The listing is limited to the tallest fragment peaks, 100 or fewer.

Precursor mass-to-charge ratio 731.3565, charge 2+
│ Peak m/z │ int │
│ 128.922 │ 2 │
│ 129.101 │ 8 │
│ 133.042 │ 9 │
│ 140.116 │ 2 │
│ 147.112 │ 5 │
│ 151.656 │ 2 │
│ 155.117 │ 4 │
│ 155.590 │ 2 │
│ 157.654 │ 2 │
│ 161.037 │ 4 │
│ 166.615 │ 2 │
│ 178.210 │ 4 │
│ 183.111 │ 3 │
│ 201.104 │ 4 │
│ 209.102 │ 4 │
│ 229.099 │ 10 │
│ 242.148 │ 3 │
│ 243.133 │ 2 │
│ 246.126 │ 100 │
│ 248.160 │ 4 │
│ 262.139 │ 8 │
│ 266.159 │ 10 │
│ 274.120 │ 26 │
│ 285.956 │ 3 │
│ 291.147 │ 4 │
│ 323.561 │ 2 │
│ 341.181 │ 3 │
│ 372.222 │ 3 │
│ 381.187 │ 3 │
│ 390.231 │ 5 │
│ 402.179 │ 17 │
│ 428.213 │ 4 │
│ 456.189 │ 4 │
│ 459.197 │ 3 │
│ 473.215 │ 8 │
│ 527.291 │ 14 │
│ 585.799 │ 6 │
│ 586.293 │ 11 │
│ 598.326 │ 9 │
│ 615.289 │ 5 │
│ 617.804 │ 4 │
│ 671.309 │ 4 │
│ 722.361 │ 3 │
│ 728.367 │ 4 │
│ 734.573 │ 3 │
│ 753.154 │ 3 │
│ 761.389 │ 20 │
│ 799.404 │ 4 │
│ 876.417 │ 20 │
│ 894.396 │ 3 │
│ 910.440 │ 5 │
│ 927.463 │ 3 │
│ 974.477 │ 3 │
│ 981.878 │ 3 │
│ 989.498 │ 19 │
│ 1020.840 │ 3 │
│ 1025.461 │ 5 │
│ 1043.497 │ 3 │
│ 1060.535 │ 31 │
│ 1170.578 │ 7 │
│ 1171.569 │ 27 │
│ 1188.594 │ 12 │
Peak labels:
a2: 246.13
y9: 1060.54
y10-NH3: 1171.57
b2: 274.12
y7: 876.42
y6: 761.39
y8: 989.50
b3: 402.18
y4: 527.29
y10: 1188.59
b5: 586.29
internal-HK: 266.16
y5: 598.33
a1: 133.04
y1-H2O: 129.10
y2: 262.14
b4: 473.22
y10-H2O: 1170.58
y10-H2O++: 585.80
y3: 390.23
y1: 147.11
b4-NH3: 456.19
internal-QALD: 428.21
internal-AH: 209.10
internal-IQ: 242.15
y3-H2O: 372.22
internal-HKD: 381.19
Proposed sequence: C(cam)IQALDYAHKDK (99%)
Modified residues: carbamidomethylation on C1
Elemental formula: C63H100N18O20S
Calculated monoisotopic mass: 1460.7082 Da
Matched intensity: 77%
Bonds covered: 10 of 11

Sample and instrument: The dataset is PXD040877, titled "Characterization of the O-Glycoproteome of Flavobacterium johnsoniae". Organism: Flavobacterium johnsoniae UW101. The sample: strain: UW101; material: soluble fraction; extract: SDS-PAGE gel bands, trypsin digest. Digestion was done with trypsin. The mass spectrometer used for acquisition was Orbitrap Fusion Lumos.